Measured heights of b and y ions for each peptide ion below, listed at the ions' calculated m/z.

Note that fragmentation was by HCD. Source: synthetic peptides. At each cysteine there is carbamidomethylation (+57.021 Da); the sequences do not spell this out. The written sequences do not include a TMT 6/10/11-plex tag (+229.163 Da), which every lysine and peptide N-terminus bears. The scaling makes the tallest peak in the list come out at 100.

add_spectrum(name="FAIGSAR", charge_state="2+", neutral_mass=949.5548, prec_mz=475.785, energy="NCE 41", m_z=[175.119, 246.156, 333.188, 377.239, 390.210, 448.276, 503.294, 561.360, 574.331, 618.381, 705.413], I=[100, 8, 5, 46, 16, 85, 13, 32, 28, 54, 28], ion=["y1", "y2", "y3", "b1", "y4", "b2", "y5", "b3", "y6", "b4", "b5"])

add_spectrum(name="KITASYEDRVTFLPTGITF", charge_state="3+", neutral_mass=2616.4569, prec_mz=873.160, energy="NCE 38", m_z=[166.086, 267.134, 294.218, 350.760, 401.284, 436.802, 480.318, 561.850, 587.428, 626.371, 635.340, 683.885, 700.512, 748.424, 761.935, 801.560, 811.469, 861.993, 872.597, 935.527, 959.629, 992.069, 1040.596, 1091.120, 1119.630, 1122.692, 1251.710, 1366.762], I=[84, 100, 15, 11, 23, 10, 9, 7, 37, 10, 5, 19, 9, 2, 12, 5, 2, 13, 4, 38, 4, 32, 4, 8, 28, 2, 6, 10], ion=["y1", "y2", "b1 2+", "b2 2+", "b3 2+", "b4 2+", "b5 2+", "b6 2+", "b1", "b7 2+", "y6", "b8 2+", "b2", "y7", "b9 2+", "b3", "b10 2+", "b11 2+", "b4", "b12 2+", "b5", "b13 2+", "b14 2+", "b15 2+", "b16 2+", "b6", "y11", "b8"])

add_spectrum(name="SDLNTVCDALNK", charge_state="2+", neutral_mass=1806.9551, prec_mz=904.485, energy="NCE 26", m_z=[317.202, 376.276, 432.229, 490.319, 545.313, 603.403, 659.356, 674.440, 760.404, 789.467, 859.472, 949.497, 1019.503, 1048.566, 1134.530, 1149.614, 1205.567, 1263.656, 1318.651, 1376.740, 1432.694, 1491.767], I=[13, 52, 77, 37, 24, 15, 23, 100, 24, 17, 43, 51, 9, 18, 97, 15, 17, 22, 21, 40, 22, 14], ion=["b1", "y1", "b2", "y2", "b3", "y3", "b4", "y4", "b5", "y5", "b6", "y6", "b7", "y7", "b8", "y8", "b9", "y9", "b10", "y10", "b11", "y11"])

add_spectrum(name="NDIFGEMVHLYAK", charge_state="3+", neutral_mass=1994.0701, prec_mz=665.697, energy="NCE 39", m_z=[224.160, 344.213, 376.276, 430.763, 447.313, 459.240, 480.297, 545.818, 572.324, 610.376, 636.816, 693.358, 712.384, 719.393, 723.460, 774.890, 776.414, 860.519, 905.457, 959.588, 1036.497, 1135.566], I=[2, 3, 31, 19, 42, 18, 2, 1, 17, 100, 24, 5, 1, 13, 55, 2, 11, 16, 50, 2, 38, 27], ion=["y2 2+", "b1", "y1", "y5 2+", "y2", "b2", "y6 2+", "y7 2+", "b3", "y3", "b9 2+", "b10 2+", "y10 2+", "b4", "y4", "b11 2+", "b5", "y5", "b6", "y6", "b7", "b8"])

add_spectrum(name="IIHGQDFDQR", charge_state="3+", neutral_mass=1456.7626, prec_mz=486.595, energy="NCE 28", m_z=[175.119, 297.202, 303.178, 325.713, 343.254, 389.742, 418.204, 433.194, 447.256, 456.338, 501.723, 520.790, 565.273, 578.303, 593.397, 642.333, 650.419, 680.300, 808.358, 865.380], I=[4, 32, 100, 13, 10, 19, 4, 1, 35, 48, 4, 5, 12, 88, 15, 2, 5, 17, 5, 19], ion=["y1", "b3 2+", "y2", "b4 2+", "b1", "b5 2+", "y3", "y7 2+", "b6 2+", "b2", "y8 2+", "b7 2+", "y4", "b8 2+", "b3", "b9 2+", "b4", "y5", "y6", "y7"])

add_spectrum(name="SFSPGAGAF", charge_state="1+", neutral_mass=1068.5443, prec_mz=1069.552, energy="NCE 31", m_z=[166.086, 237.123, 317.202, 365.182, 422.203, 464.271, 519.256, 551.303, 606.288, 648.355, 705.377, 776.414, 833.435, 904.473], I=[1, 1, 26, 1, 1, 47, 46, 100, 7, 2, 27, 31, 31, 24], ion=["y1", "y2", "b1", "y4", "y5", "b2", "y6", "b3", "y7", "b4", "b5", "b6", "b7", "b8"])

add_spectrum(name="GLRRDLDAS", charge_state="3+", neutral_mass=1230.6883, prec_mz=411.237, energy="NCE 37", m_z=[106.050, 177.087, 278.692, 287.192, 356.743, 400.276, 414.256, 470.798, 528.312, 556.377, 676.326], I=[100, 20, 15, 30, 35, 20, 35, 55, 45, 20, 10], ion=["y1", "y2", "b3 2+", "b1", "b4 2+", "b2", "b5 2+", "b6 2+", "b7 2+", "b3", "y6"])

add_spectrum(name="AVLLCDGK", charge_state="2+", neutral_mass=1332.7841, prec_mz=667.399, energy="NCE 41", m_z=[301.207, 376.276, 400.276, 433.297, 513.360, 548.324, 626.444, 708.355, 786.474, 821.439, 901.501, 934.523, 1033.591], I=[93, 23, 93, 100, 70, 17, 33, 37, 3, 29, 28, 25, 11], ion=["b1", "y1", "b2", "y2", "b3", "y3", "b4", "y4", "b5", "y5", "b6", "y6", "y7"])

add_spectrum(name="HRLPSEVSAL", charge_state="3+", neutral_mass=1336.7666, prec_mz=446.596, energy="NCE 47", m_z=[132.102, 203.139, 262.169, 318.711, 367.229, 410.753, 475.274, 523.330, 524.809, 568.325, 820.499, 949.542], I=[100, 14, 33, 9, 23, 22, 88, 13, 8, 4, 3, 16], ion=["y1", "y2", "b2 2+", "b3 2+", "b1", "b5 2+", "b6 2+", "b2", "b7 2+", "b8 2+", "b5", "b6"])

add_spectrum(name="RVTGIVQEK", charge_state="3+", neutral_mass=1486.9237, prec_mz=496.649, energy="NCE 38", m_z=[193.639, 322.208, 376.276, 378.750, 428.284, 492.314, 505.318, 556.835, 633.377, 643.409, 732.445, 756.493, 855.561], I=[7, 35, 100, 26, 30, 31, 95, 15, 73, 25, 21, 39, 19], ion=["b1 2+", "b4 2+", "y1", "b5 2+", "b6 2+", "b7 2+", "y2", "b8 2+", "y3", "b4", "y4", "b5", "b6"])